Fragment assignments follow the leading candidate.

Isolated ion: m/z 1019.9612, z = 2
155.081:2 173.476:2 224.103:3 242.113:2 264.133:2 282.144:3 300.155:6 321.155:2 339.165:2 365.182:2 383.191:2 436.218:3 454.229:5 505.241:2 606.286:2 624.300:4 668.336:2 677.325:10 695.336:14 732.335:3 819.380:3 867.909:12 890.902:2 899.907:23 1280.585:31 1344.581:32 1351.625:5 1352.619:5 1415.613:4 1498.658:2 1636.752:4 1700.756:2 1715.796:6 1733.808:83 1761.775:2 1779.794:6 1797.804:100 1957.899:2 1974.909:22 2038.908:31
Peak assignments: 155.081 = b(2)+ | 224.103 = b(3)-H2O+ | 242.113 = b(3)+ | 282.144 = y(3)-H2O+ | 300.155 = y(3)+ | 321.155 = b(4)-H2O+ | 339.165 = b(4)+ | 383.191 = y(4)-CH4SO+ | 436.218 = b(5)+ | 454.229 = internal-PPSTA | 505.241 = b(6)-H2O+ | 606.286 = b(7)-H2O+ | 624.300 = b(7)+ | 668.336 = y(6)-CH4SO+ | 677.325 = b(8)-H2O+ | 695.336 = b(8)+ | 732.335 = y(6)+ | 890.902 = y(19)-NH3++ | 1280.585 = y(14)-CH4SO+ | 1344.581 = y(14)+ | 1351.625 = y(15)-CH4SO+ | 1352.619 = y(15)-CH4SO+ iso1 | 1415.613 = y(15)+ | 1498.658 = y(16)-H2O+ | 1636.752 = y(18)-CH4SO+ | 1700.756 = y(18)+ | 1733.808 = y(19)-CH4SO+ | 1779.794 = y(19)-H2O+ | 1797.804 = y(19)+ | 2038.908 = p+
Putative peptide: GPSPPSTAPGGSGAGEERM[Oxidation]PPS
How sure: 0.90
Could also be: none
Chemical formula: C83H131N25O33S
Theoretical neutral mass: 2037.9062 Da
Precursor mass error: +0.8 ppm
Backbone bonds with an ion: 8 of 21
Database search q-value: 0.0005
Organism: Homo sapiens
Stretches of unproven order: G1-P2, S6-T7, P9-E16, E17-M19, P20-S22

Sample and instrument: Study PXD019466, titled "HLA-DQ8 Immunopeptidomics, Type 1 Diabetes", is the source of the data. The sample is from Homo sapiens. Peptides presented by HLA-DQ8 were immunopurified from one EBV-transformed B lymphoblastoid cell line to identify linear, spliced and modified peptides. The design is a single sample split into HPLC fractions, with no comparison between conditions. No protease step here; the peptides were measured undigested. Data acquired on Orbitrap Fusion.